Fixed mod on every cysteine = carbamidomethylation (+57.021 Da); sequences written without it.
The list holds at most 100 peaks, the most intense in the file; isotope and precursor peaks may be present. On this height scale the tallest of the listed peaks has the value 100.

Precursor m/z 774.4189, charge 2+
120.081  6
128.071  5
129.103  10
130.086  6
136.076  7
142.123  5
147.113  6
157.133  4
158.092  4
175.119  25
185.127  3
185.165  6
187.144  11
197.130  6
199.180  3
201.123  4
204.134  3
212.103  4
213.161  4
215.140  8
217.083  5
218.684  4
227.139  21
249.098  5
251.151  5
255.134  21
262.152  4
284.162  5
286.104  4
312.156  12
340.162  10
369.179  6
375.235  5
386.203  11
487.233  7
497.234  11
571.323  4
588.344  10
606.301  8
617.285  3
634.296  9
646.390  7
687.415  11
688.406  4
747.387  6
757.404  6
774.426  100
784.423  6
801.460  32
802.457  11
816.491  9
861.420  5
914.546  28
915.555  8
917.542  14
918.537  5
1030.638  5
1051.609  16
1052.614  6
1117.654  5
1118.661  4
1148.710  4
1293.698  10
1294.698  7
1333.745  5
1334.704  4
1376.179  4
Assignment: (+26.02)-VEGGQHLNVNVLSR
Est. probability: 90%
Could also be: none close
Error: +1.1 ppm; Bond coverage: 11 of 13; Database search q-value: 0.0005; Source protein: Autonomous glycyl radical cofactor (grcA, B4F057); Residues: 67-80; Species: Proteus mirabilis; Neutral mass: 1546.823 Da; Order not shown by the fragments: V1-E2, N10-V11
Annotation:
- y1, 175.119
- y2, 262.152
- y3, 375.235
- y5, 588.344
- y6, 687.415
- y7, 801.460
- y8, 914.546
- y9, 1051.609
- y12, 1293.698
- b2, 255.134
- b3, 312.156
- b4, 369.179
- b5, 497.234
- b6, 634.296
- b7, 747.387
- b8, 861.420
- y1-17, 158.092
- y5-17, 571.323
- y7-17, 784.423
- a2, 227.139
- a3, 284.162
- a6, 606.301
- internal-VL-28, 185.165
- internal-LS, 201.123
- internal-VL, 213.161
- internal-HL, 251.151
- y7 isotope, 802.457
- y8 isotope, 915.555
- y9 isotope, 1052.614
- y12 isotope, 1294.698

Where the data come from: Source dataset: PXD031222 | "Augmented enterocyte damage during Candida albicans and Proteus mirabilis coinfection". The study covers Candida albicans and Proteus mirabilis HI4320. Experimental condition: strain: HI4320; medium: KBM cell culture medium; treatment: none (unconditioned medium); time: 5 h. Cleavage enzyme: trypsin. Data were collected on Q Exactive HF.